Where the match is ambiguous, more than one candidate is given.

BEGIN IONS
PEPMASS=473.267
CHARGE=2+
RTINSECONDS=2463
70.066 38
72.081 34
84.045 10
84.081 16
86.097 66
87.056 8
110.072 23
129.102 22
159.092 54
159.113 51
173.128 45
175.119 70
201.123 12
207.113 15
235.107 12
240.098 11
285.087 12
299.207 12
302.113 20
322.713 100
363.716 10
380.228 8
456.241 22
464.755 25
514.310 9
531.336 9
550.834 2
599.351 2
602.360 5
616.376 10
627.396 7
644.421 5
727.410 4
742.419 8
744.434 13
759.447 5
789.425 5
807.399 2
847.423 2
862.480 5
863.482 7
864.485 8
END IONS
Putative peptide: WDILSRR
Confidence in the match: 0.95
Formula: C42H68N14O11
Monoisotopic mass: 944.5192 Da
Intensity explained: 55%
Cleavages seen: 4 of 6
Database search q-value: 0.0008
Source protein: U5 small nuclear ribonucleoprotein 200 kDa helicase (Snrnp200, Q6P4T2)
Location: 1432-1438
Measured neutral mass: 944.519 Da
Annotation:
  86.097 immonium L/I
  159.092 immonium W
  173.128 int. LS-CO
  175.119 y1
  201.123 int. LS
  302.113 b2
  322.713 y5++
  380.228 y6++
  464.755 prec-NH3++
  514.310 y4-NH3
  531.336 y4
  627.396 y5-NH3
  644.421 y5
  742.419 y6-NH3
  759.447 y6

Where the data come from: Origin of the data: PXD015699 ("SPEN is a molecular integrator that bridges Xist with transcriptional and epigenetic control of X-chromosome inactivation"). This one is from Mus musculus. Sample details: material: nuclear extract; extract: GFP-trap immunoprecipitate. Protease: trypsin. MS instrument: Q Exactive HF-X | fragmentation: HCD.